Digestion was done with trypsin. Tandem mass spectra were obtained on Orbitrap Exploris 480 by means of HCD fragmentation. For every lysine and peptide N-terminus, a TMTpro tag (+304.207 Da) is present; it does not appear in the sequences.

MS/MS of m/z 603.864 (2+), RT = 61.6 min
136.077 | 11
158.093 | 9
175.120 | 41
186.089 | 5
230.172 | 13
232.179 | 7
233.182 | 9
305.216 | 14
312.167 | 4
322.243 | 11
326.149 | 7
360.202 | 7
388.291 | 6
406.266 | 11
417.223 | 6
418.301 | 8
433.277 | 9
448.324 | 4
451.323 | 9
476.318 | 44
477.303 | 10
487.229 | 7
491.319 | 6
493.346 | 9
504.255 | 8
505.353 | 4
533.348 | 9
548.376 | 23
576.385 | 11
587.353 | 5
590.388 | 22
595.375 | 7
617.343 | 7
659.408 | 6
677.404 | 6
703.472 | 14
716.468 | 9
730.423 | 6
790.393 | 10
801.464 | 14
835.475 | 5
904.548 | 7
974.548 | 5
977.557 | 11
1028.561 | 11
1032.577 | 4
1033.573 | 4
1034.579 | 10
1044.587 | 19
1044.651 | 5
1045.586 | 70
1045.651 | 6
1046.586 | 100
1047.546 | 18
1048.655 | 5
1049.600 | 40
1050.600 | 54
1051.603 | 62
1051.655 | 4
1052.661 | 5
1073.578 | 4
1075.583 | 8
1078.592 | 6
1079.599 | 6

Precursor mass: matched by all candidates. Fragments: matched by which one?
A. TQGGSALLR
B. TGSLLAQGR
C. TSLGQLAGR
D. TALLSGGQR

Which one? D, TALLSGGQR.

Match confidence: 99%
Explained peaks:
158.093	y(1)-NH3
175.120	y(1)
305.216	intact tag
360.202	y(3)
406.266	b(1)
417.223	y(4)
477.303	b(2)
487.229	y(5)-NH3
504.255	y(5)
590.388	b(3)
617.343	y(6)
703.472	b(4)
730.423	y(7)
801.464	y(8)
904.548	b(7)